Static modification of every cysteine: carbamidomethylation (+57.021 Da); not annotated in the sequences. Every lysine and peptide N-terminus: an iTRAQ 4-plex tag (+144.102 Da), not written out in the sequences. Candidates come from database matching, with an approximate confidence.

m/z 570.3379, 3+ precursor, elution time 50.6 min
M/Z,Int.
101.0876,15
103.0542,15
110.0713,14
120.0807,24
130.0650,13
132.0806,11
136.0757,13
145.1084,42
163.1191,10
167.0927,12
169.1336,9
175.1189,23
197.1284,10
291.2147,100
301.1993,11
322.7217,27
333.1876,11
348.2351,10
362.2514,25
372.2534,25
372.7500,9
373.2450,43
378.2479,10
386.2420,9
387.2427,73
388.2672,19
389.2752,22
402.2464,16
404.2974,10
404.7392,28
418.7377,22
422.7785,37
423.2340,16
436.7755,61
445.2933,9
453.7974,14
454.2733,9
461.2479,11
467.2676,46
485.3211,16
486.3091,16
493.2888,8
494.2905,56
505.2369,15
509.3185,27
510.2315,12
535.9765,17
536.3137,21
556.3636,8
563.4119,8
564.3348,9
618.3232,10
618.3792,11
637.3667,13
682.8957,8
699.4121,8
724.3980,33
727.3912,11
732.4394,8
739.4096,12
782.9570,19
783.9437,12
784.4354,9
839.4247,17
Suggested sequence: TVESLEETLKK
P(correct): 99%
Molecular formula: C67[13C]9H133N16[15N]3O24; Bond coverage: 6 of 10; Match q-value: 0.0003; Taxon: Homo sapiens; Observed mass: 1707.992 Da
Peak identities: tag ion = 145.1084; y1 = 291.2147; y4++ = 389.2752; y5++ = 453.7974; y2 = 563.4119; p-H2O+++ = 564.3348; y8++ = 618.3792; y9++ = 682.8957

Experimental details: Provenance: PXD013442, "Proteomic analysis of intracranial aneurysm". Organism: Homo sapiens. Sample conditions: material: brain vessel tissue; groups in itraq mix: control and three intracranial aneurysm subgroups (pooled). The protease here was trypsin. Acquisition details: instrument LTQ Orbitrap, fragmentation HCD.